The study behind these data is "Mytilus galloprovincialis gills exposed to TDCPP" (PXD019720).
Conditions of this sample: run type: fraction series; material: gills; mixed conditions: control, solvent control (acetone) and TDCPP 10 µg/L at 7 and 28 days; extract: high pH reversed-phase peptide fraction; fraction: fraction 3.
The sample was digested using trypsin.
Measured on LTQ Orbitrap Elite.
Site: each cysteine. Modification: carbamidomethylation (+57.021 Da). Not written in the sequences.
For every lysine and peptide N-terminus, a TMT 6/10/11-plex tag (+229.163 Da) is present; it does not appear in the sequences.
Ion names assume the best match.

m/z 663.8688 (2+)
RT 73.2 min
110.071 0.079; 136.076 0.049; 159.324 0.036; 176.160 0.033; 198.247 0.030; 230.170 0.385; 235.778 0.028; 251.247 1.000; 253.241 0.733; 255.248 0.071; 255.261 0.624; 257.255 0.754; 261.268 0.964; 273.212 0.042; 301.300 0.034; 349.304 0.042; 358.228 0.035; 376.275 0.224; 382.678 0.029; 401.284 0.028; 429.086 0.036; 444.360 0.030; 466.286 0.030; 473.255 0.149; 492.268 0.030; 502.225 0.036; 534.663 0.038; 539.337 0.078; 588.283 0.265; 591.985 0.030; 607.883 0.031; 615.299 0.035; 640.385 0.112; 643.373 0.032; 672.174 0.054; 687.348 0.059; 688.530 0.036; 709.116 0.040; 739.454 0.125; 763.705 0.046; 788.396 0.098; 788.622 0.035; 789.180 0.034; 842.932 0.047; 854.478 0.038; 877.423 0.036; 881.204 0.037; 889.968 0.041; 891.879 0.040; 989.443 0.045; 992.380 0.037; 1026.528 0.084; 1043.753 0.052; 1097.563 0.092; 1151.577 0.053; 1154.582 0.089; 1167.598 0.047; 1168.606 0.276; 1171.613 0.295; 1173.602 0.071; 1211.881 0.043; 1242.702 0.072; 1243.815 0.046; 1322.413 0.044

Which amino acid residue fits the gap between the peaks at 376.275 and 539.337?
They sit 163.062 apart, and that matches tyrosine (Y) (residue mass 163.063).

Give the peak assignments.
376.275 is y1+ +K, 539.337 is y2+ +Y, 640.385 is y3+ +T, 739.454 is y4+ +V, 854.478 is y5+ +D, 1026.528 is y7+ +GD, 358.228 is b2+ +AG, 473.255 is b3+ +D, 588.283 is b4+ +D, 687.348 is b5+ +V, 788.396 is b6+ +T, 273.212 is a1+, 136.076 is Imm-Y, 230.170 is cleaved tag

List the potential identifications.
{"AGDDVTYK": "confident, 99%"}